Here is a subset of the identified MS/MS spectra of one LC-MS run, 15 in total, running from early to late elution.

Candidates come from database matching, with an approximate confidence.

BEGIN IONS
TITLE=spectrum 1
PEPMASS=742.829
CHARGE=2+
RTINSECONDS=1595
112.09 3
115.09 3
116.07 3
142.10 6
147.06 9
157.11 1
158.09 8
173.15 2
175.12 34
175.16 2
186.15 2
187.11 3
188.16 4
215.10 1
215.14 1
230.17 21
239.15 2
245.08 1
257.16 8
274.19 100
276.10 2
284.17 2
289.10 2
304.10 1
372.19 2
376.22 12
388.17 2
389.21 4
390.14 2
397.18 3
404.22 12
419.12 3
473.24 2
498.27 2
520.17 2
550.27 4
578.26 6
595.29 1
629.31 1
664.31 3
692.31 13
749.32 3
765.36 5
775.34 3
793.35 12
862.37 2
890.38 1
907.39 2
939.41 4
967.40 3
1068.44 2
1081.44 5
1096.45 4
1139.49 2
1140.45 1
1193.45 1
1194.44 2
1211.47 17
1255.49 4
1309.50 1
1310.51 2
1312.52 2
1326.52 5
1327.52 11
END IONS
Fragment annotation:
274.19: y2
175.12: y1
230.17: intact tag
1211.47: b7
692.31: b3
793.35: b4
404.22: b1
376.22: a1
257.16: y2-NH3
158.09: y1-NH3
578.26: b2
765.36: a4
1081.44: y8
550.27: a2
389.21: y3
939.41: a5
1096.45: b6
419.12: internal C[+71.0371]ED
967.40: b5
664.31: a3
112.09: imm R-NH3
397.18: y6^2+
187.11: internal DV-CO
775.34: b4-H2O
1194.44: b7-NH3
372.19: y3-NH3
390.14: internal C[+71.0371]NT
907.39: y7
289.10: internal C[+71.0371]N
388.17: y6-H2O^2+
276.10: internal TC[+71.0371]
520.17: internal TC[+71.0371]ED
1068.44: a6
304.10: internal C[+71.0371]E
1193.45: b7-H2O
157.11: y1-H2O
215.10: internal DV
245.08: internal ED
Candidate sequences: {"[+229.1629]-C[+71.0371]C[+71.0371]NTC[+71.0371]EDVR": 0.90}
Taxon: Homo sapiens
Neutral mass: 1483.643 Da

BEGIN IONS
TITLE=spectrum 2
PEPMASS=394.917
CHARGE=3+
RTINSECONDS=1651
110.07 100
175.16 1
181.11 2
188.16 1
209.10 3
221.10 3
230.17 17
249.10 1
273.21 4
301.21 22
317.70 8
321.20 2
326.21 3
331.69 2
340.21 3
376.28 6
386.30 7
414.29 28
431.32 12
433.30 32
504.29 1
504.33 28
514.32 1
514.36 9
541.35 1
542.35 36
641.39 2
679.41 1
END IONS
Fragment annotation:
110.07: imm H
542.35: b3
433.30: y2
414.29: b2
504.33: y3
301.21: b1
230.17: intact tag
514.36: a3
386.30: a2
376.28: y1
273.21: a1
209.10: internal HA
340.21: b4^2+
181.11: internal HA-CO
321.20: y4^2+
641.39: y4
331.69: b4-NH3^2+
679.41: b4
Candidate sequences: {"[TMT6plex]-ALQHAGK[TMT6plex]": 0.99}
Taxon: Homo sapiens
Neutral mass: 1181.729 Da

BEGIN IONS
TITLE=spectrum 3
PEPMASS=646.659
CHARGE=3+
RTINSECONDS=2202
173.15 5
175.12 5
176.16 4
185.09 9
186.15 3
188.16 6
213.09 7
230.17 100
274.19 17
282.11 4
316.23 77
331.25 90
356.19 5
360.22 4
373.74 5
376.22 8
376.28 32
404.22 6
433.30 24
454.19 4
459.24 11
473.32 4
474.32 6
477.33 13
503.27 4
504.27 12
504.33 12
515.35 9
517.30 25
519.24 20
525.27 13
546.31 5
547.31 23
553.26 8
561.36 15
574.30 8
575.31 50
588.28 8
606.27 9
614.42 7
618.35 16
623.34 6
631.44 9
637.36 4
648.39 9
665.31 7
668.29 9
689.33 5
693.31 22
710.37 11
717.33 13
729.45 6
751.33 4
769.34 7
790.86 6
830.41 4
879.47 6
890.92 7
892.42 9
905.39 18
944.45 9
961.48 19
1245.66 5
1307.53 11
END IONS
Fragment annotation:
230.17: intact tag
316.23: y3^2+
376.28: y1
517.30: y7^2+
693.31: b4
519.24: b2
905.39: b6
1307.53: b10
710.37: y11^2+
606.27: b3
631.44: y3
515.35: y2-NH3
376.22: a1
614.42: y3-NH3
665.31: a4
729.45: y4-NH3
623.34: y9^2+
404.22: b1
373.74: y4^2+
1245.66: y9
Candidate sequences: {"[+229.1629]-C[+71.0371]DSSPDSAEDVRK[+229.1629]": 0.90}
Neutral mass: 1936.955 Da

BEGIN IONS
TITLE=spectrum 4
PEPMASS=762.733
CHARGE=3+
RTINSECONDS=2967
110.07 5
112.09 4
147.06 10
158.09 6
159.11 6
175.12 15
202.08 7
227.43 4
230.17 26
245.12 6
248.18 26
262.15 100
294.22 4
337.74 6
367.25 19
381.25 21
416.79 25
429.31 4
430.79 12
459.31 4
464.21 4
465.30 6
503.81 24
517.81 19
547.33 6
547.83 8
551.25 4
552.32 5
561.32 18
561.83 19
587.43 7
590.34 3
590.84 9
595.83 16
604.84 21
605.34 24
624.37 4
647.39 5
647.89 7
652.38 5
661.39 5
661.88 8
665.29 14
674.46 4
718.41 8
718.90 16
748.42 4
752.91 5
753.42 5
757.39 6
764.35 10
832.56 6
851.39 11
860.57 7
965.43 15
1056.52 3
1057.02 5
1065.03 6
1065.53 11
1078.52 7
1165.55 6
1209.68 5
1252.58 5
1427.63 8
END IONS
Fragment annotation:
262.15: y2
230.17: intact tag
605.34: b7^2+ isotope
604.84: b7^2+
381.25: b3^2+
517.81: b5^2+
561.83: b6^2+ isotope
561.32: b6^2+
595.83: b7-H2O^2+
965.43: y9
175.12: y1
665.29: y6
430.79: b4^2+
851.39: y8
764.35: y7
718.41: b9^2+
860.57: b4
202.08: internal NS
1078.52: y10
587.43: b1
245.12: y2-NH3
337.74: b2^2+
832.56: a4
158.09: y1-NH3
1165.55: y11
753.42: b10-H2O^2+ isotope
752.91: b10-H2O^2+
1252.58: y12
652.38: b8-H2O^2+
552.32: b6-H2O^2+
661.39: b8^2+
464.21: y4
294.22: b1^2+
112.09: imm R-NH3
674.46: b2
551.25: y5
Candidate sequences: {"[+229.1629]-K[+229.1629]SSVC[+71.0371]SSLNSVNSSDSR": 0.90}
Taxon: Homo sapiens
Neutral mass: 2285.177 Da

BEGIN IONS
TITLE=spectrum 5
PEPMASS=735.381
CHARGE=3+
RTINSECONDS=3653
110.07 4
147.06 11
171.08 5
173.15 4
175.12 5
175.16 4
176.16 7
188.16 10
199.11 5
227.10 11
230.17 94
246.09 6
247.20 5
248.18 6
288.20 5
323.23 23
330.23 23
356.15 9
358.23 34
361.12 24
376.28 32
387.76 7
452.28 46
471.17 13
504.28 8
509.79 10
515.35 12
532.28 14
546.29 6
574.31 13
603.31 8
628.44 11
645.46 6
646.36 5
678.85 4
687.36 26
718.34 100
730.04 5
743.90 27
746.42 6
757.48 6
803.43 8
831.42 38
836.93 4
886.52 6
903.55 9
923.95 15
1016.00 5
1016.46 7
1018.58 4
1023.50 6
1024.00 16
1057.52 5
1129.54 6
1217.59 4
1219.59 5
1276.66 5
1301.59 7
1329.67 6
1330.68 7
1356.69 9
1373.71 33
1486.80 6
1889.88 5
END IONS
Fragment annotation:
718.34: b4
230.17: intact tag
452.28: y5^2+
831.42: b5
358.23: b1
1373.71: y9
376.28: y1
743.90: y10^2+
687.36: y9^2+
361.12: internal C[+71.0371]AD
323.23: y3^2+
330.23: a1
532.28: b2
471.17: internal PEED
574.31: y7^2+
515.35: y2-NH3
227.10: internal PE
628.44: y3-NH3
509.79: y6^2+
903.55: y5
356.15: internal PEE
1356.69: y9-NH3
603.31: b3
504.28: a2
803.43: a5
387.76: y4^2+
1301.59: b9
757.48: y4-NH3
1486.80: y10
645.46: y3
886.52: y5-NH3
246.09: internal C[+71.0371]A
199.11: internal PE-CO
1057.52: b7
1276.66: y8
1018.58: y6
678.85: y9-NH3^2+
836.93: y12^2+
Candidate sequences: {"[+229.1629]-QC[+71.0371]ADLPEEDEELRK[+229.1629]": 0.90}
Taxon: Homo sapiens
Neutral mass: 2203.121 Da

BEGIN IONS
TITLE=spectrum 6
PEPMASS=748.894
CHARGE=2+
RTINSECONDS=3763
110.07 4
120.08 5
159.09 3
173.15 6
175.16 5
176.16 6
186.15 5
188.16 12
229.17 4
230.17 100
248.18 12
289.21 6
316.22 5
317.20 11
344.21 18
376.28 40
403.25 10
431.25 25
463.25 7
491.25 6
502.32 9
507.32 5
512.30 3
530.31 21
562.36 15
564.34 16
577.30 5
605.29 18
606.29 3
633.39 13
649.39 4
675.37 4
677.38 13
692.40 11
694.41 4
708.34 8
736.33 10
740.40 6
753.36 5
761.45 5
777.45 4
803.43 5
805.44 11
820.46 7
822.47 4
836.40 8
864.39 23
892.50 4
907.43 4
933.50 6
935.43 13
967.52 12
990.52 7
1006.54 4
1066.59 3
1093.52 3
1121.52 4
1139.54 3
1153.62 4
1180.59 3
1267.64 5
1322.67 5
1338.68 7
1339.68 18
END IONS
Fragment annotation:
230.17: intact tag
376.28: y1
864.39: b5
605.29: b3
562.36: y2
935.43: b6
633.39: y3
317.20: b1
736.33: b4
708.34: a4
836.40: a5
463.25: a2
491.25: b2
289.21: a1
761.45: y4
577.30: a3
892.50: y5
907.43: a6
1121.52: b7
1006.54: y6
159.09: imm W
1180.59: y7
Candidate sequences: {"[+229.1629]-SC[+71.0371]NMQAWK[+229.1629]": 0.90}
Taxon: Homo sapiens
Neutral mass: 1495.773 Da
Apparently also in the isolation window: [TMT6plex]-NSVFQQGMK[TMT6plex], 2+, precursor 748.92. Ions: b2 431.25, y2 507.32, b3 530.31, y3 564.34, b4 677.38, y4 692.40, b5 805.44, y5 820.46, b6 933.50, y6 967.52, b7 990.52, y7 1066.59, y8 1153.62

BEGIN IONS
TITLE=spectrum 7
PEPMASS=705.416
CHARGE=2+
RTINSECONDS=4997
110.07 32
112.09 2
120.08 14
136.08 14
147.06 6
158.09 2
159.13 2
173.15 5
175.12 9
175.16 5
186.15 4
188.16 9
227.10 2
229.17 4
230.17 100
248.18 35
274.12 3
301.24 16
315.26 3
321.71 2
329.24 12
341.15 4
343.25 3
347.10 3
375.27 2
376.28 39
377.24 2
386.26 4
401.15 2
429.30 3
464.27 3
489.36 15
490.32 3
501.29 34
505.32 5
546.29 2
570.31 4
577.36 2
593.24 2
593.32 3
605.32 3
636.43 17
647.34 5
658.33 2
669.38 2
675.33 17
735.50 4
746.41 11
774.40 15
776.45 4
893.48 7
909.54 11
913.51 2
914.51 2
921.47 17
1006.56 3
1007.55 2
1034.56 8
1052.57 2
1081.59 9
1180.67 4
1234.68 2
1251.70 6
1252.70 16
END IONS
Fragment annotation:
230.17: intact tag
376.28: y1
501.29: b3
921.47: b6
636.43: y3
675.33: b4
301.24: a1
489.36: y2
774.40: b5
120.08: imm F
329.24: b1
909.54: y5
746.41: a5
1081.59: y7
1034.56: b7
893.48: a6
735.50: y4
386.26: b2
347.10: internal GDC[+71.0371]
274.12: internal C[+71.0371]V
1006.56: y6-H2O
1007.55: y6-NH3
Candidate sequences: {"[+229.1629]-VGDC[+71.0371]VFIK[+229.1629]": 0.90}
Taxon: Homo sapiens
Neutral mass: 1408.817 Da

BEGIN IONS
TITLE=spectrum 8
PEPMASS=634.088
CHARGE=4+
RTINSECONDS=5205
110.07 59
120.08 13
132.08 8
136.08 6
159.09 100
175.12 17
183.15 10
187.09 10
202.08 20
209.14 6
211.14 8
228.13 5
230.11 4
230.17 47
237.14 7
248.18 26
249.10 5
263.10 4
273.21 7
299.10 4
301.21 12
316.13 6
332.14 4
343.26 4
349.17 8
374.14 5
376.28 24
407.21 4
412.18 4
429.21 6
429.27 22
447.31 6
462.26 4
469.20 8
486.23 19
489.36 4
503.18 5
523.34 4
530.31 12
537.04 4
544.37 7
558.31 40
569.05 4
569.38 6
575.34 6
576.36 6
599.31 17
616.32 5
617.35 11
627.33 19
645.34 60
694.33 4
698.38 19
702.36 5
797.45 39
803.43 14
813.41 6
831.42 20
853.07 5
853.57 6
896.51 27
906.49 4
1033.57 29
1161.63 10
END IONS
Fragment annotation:
159.09: imm W
645.34: b4
110.07: imm H
230.17: intact tag
558.31: b3
797.45: y6
1033.57: y8
896.51: y7
429.27: b2
831.42: b5
202.08: internal NS
698.38: y5
627.33: b4-H2O
486.23: y3
599.31: y4
175.12: y1
803.43: a5
301.21: b1
530.31: a3
617.35: a4
1161.63: y9
469.20: y3-NH3
349.17: y2
237.14: internal HV
273.21: a1
209.14: internal HV-CO
316.13: internal NSN
429.21: internal LNSN
813.41: b5-H2O
228.13: internal LN
702.36: y17^3+
332.14: y2-NH3
Candidate sequences: {"[+229.1629]-AQESWLNSNLQHVVVIHC[+71.0371]R": 0.90}
Taxon: Homo sapiens
Neutral mass: 2532.323 Da

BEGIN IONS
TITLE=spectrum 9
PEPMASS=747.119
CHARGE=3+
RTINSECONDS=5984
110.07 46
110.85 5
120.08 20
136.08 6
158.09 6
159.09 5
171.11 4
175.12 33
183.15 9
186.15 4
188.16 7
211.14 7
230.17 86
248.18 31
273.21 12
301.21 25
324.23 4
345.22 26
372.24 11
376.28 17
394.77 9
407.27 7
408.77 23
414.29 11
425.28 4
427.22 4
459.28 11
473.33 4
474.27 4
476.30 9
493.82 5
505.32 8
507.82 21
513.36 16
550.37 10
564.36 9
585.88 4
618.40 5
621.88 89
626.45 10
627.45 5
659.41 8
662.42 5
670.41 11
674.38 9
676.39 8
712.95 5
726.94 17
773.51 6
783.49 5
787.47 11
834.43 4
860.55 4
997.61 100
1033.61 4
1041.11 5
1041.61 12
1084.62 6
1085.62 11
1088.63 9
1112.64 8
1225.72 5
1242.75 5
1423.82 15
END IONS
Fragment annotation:
997.61: y9
621.88: b8^2+
230.17: intact tag
175.12: y1
345.22: y3
301.21: b1
408.77: b4^2+
507.82: b6^2+
726.94: b10^2+
1423.82: y13
273.21: a1
787.47: y7
459.28: b3
670.41: b9^2+
372.24: b2
183.15: internal PI-CO
674.38: y6
564.36: b7^2+
1112.64: y10
211.14: internal PI
158.09: y1-NH3
783.49: b11^2+
1242.75: b8
1225.72: y11
171.11: internal GL
324.23: internal PII
425.28: internal PIIT
427.22: internal PTLD
474.27: y4
Candidate sequences: {"[TMT6plex]-AASK[TMT6plex]PTLDPIITVEGLR": 0.99}
Taxon: Homo sapiens
Neutral mass: 2238.335 Da

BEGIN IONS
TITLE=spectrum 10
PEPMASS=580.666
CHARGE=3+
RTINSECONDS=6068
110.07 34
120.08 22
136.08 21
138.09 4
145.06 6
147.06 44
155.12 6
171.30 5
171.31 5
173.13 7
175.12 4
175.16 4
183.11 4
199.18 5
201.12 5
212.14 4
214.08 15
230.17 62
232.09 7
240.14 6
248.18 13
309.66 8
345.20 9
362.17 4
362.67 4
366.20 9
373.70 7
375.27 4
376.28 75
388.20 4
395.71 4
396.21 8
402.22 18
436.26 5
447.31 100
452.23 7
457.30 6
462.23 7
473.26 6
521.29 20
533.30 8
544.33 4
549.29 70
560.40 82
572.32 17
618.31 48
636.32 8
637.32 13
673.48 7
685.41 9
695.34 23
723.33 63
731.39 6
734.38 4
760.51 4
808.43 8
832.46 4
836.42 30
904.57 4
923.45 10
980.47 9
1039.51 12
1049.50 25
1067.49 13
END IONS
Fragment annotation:
447.31: y2
560.40: y3
376.28: y1
549.29: b3
723.33: b4
230.17: intact tag
836.42: b5
1049.50: b8-H2O
695.34: a4
120.08: imm F
521.29: a3
402.22: b2
214.08: internal SGS-H2O
923.45: b6
345.20: b1
980.47: b7
808.43: a5
173.13: internal LS-CO
232.09: internal SGS
673.48: y4
145.06: internal SG
201.12: internal LS
760.51: y5
183.11: internal LS-H2O
904.57: y7
Candidate sequences: {"[+229.1629]-DGFC[+71.0371]LSGSILAK[+229.1629]": 0.90}
Taxon: Homo sapiens
Neutral mass: 1738.976 Da

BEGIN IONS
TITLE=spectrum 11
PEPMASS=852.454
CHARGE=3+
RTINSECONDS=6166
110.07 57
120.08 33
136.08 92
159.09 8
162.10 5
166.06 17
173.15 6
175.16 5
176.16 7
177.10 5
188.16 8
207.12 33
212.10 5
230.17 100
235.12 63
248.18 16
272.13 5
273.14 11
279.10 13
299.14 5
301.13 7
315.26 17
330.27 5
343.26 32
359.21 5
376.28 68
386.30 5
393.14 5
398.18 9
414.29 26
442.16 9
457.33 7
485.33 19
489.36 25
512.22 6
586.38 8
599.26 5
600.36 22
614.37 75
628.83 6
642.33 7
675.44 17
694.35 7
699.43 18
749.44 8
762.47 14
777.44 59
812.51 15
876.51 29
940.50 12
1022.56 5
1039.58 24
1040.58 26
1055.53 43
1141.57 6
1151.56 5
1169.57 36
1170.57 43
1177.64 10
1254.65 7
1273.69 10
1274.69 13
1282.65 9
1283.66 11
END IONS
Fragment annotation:
230.17: intact tag
136.08: imm Y
614.37: b4
376.28: y1
235.12: internal PH
777.44: b5
110.07: imm H
1170.57: b8 isotope
1055.53: b7
1169.57: b8
207.12: internal PH-CO
343.26: b1
876.51: y5
1040.58: y6 isotope
414.29: b2
489.36: y2
1039.58: y6
485.33: b3
315.26: a1
675.44: y3
762.47: y4
279.10: internal YD
1274.69: y8 isotope
940.50: b6
1283.66: b9 isotope
273.14: internal HY-CO
1273.69: y8
442.16: internal YYD
398.18: internal PHY
1282.65: b9
749.44: a5
586.38: a4
159.09: imm W
1254.65: a9
301.13: internal HY
457.33: a3
512.22: internal PHYN
1141.57: a8
628.83: y8-NH3^2+
1151.56: b8-H2O
599.26: internal PHYNS
1022.56: y6-NH3
272.13: internal AAE
393.14: internal YDN
386.30: a2
Candidate sequences: {"[TMT6plex]-IAAEYYDNLPHYNSWIK[TMT6plex]": 0.99}
Taxon: Homo sapiens
Neutral mass: 2554.340 Da

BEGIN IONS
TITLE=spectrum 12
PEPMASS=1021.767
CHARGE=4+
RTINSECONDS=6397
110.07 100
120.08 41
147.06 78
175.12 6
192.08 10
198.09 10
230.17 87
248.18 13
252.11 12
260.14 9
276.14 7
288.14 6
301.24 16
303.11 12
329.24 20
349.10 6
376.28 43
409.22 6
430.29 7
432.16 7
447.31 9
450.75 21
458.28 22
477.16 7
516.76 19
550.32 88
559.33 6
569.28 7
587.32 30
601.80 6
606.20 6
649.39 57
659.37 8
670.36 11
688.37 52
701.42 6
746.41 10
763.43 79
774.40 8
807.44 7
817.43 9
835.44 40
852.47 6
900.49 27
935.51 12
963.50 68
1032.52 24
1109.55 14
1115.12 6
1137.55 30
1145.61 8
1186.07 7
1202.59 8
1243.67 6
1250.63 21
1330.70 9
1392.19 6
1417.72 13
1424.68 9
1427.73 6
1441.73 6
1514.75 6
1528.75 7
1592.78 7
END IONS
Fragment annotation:
110.07: imm H
550.32: y2
230.17: intact tag
763.43: y4
963.50: b6
649.39: y3
688.37: b4
376.28: y1
120.08: imm F
835.44: b5
587.32: b3
1137.55: b7
900.49: y5
458.28: b2
1250.63: b8
450.75: y5^2+
329.24: b1
301.24: a1
1109.55: a7
1417.72: y20^2+
252.11: internal HN
303.11: internal QC[+71.0371]
935.51: y13^2+
670.36: b4-H2O
746.41: y4-NH3
260.14: internal C[+71.0371]I-CO
1424.68: b9
817.43: b5-H2O
1330.70: y19^2+
1202.59: y7
807.44: a5
477.16: internal C[+71.0371]C[+71.0371]Q
1592.78: b23^2+
1528.75: b22^2+
432.16: internal C[+71.0371]QE
276.14: internal FQ
1186.07: b16^2+
430.29: a2
1441.73: b21^2+
606.20: internal C[+71.0371]C[+71.0371]QE
288.14: internal C[+71.0371]I
1115.12: y16^2+
1243.67: y18^2+
1392.19: b20^2+
349.10: internal C[+71.0371]C[+71.0371]
559.33: a3
601.80: y7^2+
Candidate sequences: {"[+229.1629]-VEETFQC[+71.0371]IC[+71.0371]C[+71.0371]QELVFRPITTVC[+71.0371]QHNVC[+71.0371]K[+229.1629]": 0.90}
Taxon: Homo sapiens
Neutral mass: 4083.039 Da

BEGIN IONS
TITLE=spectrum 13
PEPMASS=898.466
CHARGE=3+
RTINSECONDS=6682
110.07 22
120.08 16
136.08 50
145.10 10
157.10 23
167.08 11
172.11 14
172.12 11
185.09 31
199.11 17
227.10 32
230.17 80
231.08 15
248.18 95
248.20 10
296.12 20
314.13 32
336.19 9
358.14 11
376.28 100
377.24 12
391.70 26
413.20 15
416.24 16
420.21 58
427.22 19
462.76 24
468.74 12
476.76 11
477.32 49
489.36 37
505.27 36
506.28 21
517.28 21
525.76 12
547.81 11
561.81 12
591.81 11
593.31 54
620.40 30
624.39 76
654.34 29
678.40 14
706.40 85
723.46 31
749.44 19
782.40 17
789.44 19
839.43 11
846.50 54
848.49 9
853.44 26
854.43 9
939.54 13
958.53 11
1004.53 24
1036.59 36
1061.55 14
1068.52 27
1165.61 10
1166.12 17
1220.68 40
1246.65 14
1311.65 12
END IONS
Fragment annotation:
376.28: y1
706.40: b4
230.17: intact tag
624.39: y3
593.31: b3
136.08: imm Y
477.32: y2
1220.68: y9
1036.59: y7
314.13: internal PSE
723.46: y4
1068.52: b7
853.44: b5
1004.53: b7-CH4SO
506.28: b2
296.12: internal PSE-H2O
789.44: b5-CH4SO
120.08: imm F
413.20: internal PSEV
1246.65: b9-CH4SO
678.40: a4
939.54: y6
377.24: b1
Candidate sequences: {"[TMT6plex]-FESIM[Oxidation]TNLEYPSPSEVFTK[TMT6plex]": 0.99}
Taxon: Homo sapiens
Neutral mass: 2692.376 Da

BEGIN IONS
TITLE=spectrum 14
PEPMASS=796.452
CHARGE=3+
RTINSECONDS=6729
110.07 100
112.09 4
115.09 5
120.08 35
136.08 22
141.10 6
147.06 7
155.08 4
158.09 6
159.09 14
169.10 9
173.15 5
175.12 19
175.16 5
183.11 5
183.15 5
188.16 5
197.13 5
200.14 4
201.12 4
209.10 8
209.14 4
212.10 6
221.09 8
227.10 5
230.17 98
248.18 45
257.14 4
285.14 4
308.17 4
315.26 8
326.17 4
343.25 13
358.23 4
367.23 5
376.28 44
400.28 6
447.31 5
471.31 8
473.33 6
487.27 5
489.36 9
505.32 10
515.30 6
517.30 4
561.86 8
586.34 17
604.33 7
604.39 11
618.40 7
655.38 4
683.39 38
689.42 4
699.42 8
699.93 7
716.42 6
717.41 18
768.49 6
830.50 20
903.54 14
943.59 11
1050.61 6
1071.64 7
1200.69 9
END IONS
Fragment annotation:
110.07: imm H
230.17: intact tag
376.28: y1
120.08: imm F
830.50: b5
717.41: b4
903.54: y6
343.25: b1
604.39: y3
943.59: b6
505.32: y2
1200.69: b8
315.26: a1
604.33: b3
1071.64: b7
1050.61: y7
517.30: b2
Candidate sequences: {"[+229.1629]-LC[+71.0371]SLLLQEHFGEIVEK[+229.1629]": 0.90}
Taxon: Homo sapiens
Neutral mass: 2386.334 Da

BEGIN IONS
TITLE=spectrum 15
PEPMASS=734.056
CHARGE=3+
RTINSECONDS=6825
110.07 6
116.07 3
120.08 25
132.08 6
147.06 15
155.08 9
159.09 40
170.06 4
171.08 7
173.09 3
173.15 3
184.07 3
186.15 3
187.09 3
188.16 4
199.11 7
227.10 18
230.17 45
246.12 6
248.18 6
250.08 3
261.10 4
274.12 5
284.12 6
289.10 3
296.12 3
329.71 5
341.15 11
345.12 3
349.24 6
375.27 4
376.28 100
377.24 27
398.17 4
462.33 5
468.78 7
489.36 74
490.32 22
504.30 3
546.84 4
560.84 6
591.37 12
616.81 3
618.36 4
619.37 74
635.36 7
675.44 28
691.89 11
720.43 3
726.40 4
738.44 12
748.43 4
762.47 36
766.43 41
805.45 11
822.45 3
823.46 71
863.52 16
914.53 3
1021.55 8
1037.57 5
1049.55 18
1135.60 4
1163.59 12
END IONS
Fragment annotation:
376.28: y1
619.37: b3
489.36: y2
823.46: b5
230.17: intact tag
766.43: b4
159.09: imm W
762.47: y4
675.44: y3
377.24: b1
120.08: imm F
490.32: b2
227.10: internal PE
1049.55: b7
863.52: y5
1163.59: b8
738.44: a4
591.37: a3
805.45: b5-H2O
341.15: internal PEN
155.08: internal GP
1021.55: a7
199.11: internal PE-CO
349.24: a1
284.12: internal GPE
246.12: internal SW-CO
274.12: internal SW
462.33: a2
329.71: y3-NH3^2+
1037.57: y6
748.43: b4-H2O
261.10: internal NC[+71.0371]-CO
398.17: internal GPEN
1135.60: a8
289.10: internal NC[+71.0371]
Candidate sequences: {"[+229.1629]-FLEFGPENC[+71.0371]TSWIK[+229.1629]": 0.90}
Taxon: Homo sapiens
Neutral mass: 2199.146 Da

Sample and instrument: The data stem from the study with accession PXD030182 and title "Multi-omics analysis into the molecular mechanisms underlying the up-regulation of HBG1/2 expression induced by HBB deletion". The sample was sourced from Homo sapiens. Proteins were cut into peptides with trypsin. Fragmentation: HCD; instrument: LTQ Orbitrap.